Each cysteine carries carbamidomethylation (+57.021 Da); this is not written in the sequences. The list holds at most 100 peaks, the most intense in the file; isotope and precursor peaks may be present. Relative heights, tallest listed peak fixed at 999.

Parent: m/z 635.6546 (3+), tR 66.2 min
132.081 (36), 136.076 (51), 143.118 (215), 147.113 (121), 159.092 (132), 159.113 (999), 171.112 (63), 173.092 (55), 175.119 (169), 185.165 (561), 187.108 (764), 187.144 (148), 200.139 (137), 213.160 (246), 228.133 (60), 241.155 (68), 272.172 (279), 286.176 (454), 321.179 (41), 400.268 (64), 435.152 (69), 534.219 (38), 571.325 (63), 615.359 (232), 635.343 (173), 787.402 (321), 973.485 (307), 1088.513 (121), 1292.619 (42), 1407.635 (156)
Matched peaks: 159.092 imm W, 159.113 a2, 175.119 y1, 185.165 internal VI-CO, 187.108 b2, 213.160 internal VI, 272.172 y2, 286.176 b3, 400.268 y3, 435.152 internal DGFD, 615.359 y5, 787.402 y7, 973.485 y8, 1088.513 y9, 1407.635 y12
Peptide candidates: {"SVVIVDGFDWGDSQKPR": 0.99}
Modifications: none | Formula: C85H129N23O27 | Monoisotopic mass: 1903.9428 Da | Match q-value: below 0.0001 | Measured neutral mass: 1903.942 Da | Residues the ladder does not order: S1-V2, I4-V5, D6-F8, G11-D12, S13-Q14

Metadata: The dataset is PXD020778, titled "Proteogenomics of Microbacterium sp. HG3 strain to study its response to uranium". Source organism: Microbacterium sp. The sample: strain: HG3. Digestion: trypsin. Run on Q Exactive HF.